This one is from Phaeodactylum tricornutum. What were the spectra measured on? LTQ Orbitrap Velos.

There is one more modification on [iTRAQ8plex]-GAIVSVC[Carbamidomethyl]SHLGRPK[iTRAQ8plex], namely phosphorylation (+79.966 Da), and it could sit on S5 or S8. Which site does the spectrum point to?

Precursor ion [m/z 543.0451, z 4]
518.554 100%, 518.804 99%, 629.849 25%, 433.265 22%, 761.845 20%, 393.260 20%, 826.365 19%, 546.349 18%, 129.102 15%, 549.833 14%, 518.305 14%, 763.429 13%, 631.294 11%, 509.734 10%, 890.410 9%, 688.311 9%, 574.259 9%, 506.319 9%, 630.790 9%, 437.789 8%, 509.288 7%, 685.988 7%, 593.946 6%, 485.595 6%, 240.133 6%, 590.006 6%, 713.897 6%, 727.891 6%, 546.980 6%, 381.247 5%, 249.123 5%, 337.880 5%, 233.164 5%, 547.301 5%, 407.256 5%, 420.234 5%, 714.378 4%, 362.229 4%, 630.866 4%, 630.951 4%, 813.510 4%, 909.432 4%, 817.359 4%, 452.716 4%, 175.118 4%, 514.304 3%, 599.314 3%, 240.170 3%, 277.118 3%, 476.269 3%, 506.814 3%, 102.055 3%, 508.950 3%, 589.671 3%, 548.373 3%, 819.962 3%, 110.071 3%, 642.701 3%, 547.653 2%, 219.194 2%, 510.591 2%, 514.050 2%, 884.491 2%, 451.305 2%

S5 accounts for y8+++ at 420.234, y7++ at 549.833 and y8++ at 629.849, which S8 cannot do. The site is S5, and the peptide is written [iTRAQ8plex]-GAIVS[Phospho]VC[Carbamidomethyl]SHLGRPK[iTRAQ8plex].

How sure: strong, 90%
Matched peaks: imm. H = 110.071 | y6+++ = 337.880 | b1 = 362.229 | y4++ = 381.247 | y8+++ = 420.234 | b2 = 433.265 | y5++ = 437.789 | y6++ = 506.319 | y6++ iso1 = 506.814 | parent-H3PO4++++ = 518.554 | parent-H3PO4++++ iso1 = 518.804 | b3 = 546.349 | y2 = 548.373 | y7++ = 549.833 | b9-H3PO4++ = 599.314 | y8++ = 629.849 | y10-H3PO4++ = 713.897 | y11-H3PO4++ = 763.429 | b6-H3PO4 = 813.510 | y12-H3PO4++ = 819.962